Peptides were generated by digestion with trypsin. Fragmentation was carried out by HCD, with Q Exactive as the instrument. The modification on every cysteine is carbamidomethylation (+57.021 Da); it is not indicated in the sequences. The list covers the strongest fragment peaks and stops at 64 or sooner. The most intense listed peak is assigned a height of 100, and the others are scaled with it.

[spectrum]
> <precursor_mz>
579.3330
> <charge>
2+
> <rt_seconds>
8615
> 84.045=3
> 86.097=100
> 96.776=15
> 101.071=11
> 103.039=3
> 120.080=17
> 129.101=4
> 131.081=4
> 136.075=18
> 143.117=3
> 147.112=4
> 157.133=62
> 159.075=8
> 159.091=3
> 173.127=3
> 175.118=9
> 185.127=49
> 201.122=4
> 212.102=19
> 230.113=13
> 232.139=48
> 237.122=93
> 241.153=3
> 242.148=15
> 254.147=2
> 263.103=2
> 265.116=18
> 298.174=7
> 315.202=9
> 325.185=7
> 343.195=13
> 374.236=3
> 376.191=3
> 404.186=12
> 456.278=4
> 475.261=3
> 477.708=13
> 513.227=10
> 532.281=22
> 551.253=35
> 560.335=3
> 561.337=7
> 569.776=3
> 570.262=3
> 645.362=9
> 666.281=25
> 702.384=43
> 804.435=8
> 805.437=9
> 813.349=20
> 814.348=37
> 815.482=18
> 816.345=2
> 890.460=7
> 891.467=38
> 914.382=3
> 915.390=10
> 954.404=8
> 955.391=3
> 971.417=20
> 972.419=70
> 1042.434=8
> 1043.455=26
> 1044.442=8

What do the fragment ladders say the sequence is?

The precursor appears at m/z 579.3330 with charge 2+; its neutral mass is 1156.651 Da.

y-ion series, C-terminus onward, starting at 19.018 (water plus a proton):
y1 175.118: +156.100 = R
y2 232.139: +57.021 = G
y4 376.191: +144.052 = a gap, perhaps G + S
y5 475.261: +99.070 = V
y6 532.281: +57.020 = G
y7 645.362: +113.081 = L/I
y8 702.384: +57.022 = G
Spacing between the final y ion and MH+: 455.27 = unidentified residues

Here is the b series, read from the N-terminus and starting from a proton (1.007):
b2 159.075: +158.068 = a gap, perhaps A + S, or G + T
b3 230.113: +71.038 = A
b4 343.195: +113.082 = L/I
b5 456.278: +113.083 = L/I

The steps fix [158.068]ALLGLGV[144.052]GR, where a mass stands for residues that they leave open. Any L could be I.

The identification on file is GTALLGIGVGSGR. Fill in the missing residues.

158.068 = GT (calculated 158.069)
144.052 = GS (calculated 144.053)
Calculated mass 1156.656 Da; observed 1156.651 Da.

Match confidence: 99%
Fragment assignments:
  86.097 imm(L/I)
  131.081 a(2)
  159.075 b(2)
  175.118 y(1)
  212.102 b(3)-18
  230.113 b(3)
  232.139 y(2)
  315.202 a(4)
  325.185 b(4)-18
  343.195 b(4)
  376.191 y(4)
  456.278 b(5)
  475.261 y(5)
  532.281 y(6)
  645.362 y(7)
  702.384 y(8)